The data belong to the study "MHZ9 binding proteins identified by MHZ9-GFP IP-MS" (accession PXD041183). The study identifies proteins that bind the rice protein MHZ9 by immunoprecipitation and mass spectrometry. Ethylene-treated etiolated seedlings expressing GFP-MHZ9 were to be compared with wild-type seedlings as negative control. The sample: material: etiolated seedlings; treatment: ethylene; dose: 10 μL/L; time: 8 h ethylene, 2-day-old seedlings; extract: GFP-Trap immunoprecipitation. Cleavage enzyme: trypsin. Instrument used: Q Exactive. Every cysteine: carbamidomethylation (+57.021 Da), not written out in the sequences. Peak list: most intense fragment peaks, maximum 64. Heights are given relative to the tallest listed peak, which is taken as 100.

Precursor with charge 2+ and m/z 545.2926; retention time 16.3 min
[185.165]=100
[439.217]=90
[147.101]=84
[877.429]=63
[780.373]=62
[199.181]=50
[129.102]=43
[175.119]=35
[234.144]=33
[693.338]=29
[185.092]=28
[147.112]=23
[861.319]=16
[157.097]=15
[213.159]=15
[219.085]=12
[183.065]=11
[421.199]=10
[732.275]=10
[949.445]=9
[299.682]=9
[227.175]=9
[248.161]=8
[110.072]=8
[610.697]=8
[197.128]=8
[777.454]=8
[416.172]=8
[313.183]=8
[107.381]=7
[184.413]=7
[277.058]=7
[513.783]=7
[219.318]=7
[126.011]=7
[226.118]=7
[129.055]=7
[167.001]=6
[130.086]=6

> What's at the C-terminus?
K, that is, lysine.

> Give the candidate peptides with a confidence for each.
LVPSSTAAESK
P(correct): 0.99
Alternatives: none

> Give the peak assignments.
  185.165 a2
  439.217 y9(2+)
  877.429 y9
  780.373 y8
  129.102 y1-H2O
  234.144 y2
  693.338 y7
  185.092 int PS
  147.112 y1
  157.097 int PS-CO
  213.159 b2
  197.128 int VP
  130.086 y1-NH3

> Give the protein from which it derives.
14-3-3-like protein GF14-C (GF14C, Q6ZKC0), residues 109 to 119.

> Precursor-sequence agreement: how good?
The theoretical m/z is 545.2930, which gives an error of -0.6 ppm.

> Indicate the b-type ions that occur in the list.
b2.